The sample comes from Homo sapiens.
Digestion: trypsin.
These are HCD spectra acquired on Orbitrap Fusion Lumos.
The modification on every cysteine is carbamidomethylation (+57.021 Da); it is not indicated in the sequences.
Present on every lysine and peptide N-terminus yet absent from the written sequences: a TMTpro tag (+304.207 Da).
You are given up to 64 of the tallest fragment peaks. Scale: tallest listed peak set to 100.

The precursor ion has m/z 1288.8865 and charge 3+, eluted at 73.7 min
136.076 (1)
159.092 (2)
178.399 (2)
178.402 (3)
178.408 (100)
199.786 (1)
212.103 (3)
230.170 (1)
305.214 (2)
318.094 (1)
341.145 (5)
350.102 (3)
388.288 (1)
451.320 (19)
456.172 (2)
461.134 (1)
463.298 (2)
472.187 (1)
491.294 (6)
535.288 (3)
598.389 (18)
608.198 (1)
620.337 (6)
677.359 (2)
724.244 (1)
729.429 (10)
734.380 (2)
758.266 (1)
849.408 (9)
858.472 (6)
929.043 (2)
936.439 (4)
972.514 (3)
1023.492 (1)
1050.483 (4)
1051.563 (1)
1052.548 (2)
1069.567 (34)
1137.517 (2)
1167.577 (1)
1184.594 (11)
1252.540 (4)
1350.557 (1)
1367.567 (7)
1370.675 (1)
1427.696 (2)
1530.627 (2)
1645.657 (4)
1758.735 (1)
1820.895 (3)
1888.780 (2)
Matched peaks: [(136.08, "immonium Y"), (159.09, "immonium W"), (212.10, "PN internal"), (305.21, "cleaved tag"), (318.09, "SDD internal"), (341.15, "PNE internal"), (350.10, "SDM(+15.99) internal"), (451.32, "y1"), (456.17, "DPNE internal"), (463.30, "a1"), (472.19, "PNEM internal"), (491.29, "b1"), (535.29, "y6^2+"), (598.39, "y2"), (620.34, "b2"), (677.36, "b3"), (729.43, "y3"), (734.38, "b4"), (849.41, "b5"), (858.47, "y4"), (936.44, "b6"), (972.51, "y5"), (1050.48, "b7"), (1051.56, "y6-H2O"), (1052.55, "y6-NH3"), (1069.57, "y6"), (1137.52, "b8"), (1167.58, "y7-NH3"), (1184.59, "y7"), (1252.54, "b9"), (1367.57, "b10"), (1370.68, "y8"), (1427.70, "y9"), (1530.63, "b11"), (1645.66, "b12"), (1758.74, "b13")]
Peptide: WEGGDSNSDDYDLESDM(+15.99)SNGWDPNEMFK
Reliability: confident, 99%
Modified residues: oxidation on M17; Elemental formula: C152[13C]14H236N36[15N]4O62S2; Mass error: +1.0 ppm; Cleavages seen: 22 of 27; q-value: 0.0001; From protein: Ataxin-2-like protein (ATXN2L, Q8WWM7); Residues: 231-258; Precursor neutral mass: 3863.638 Da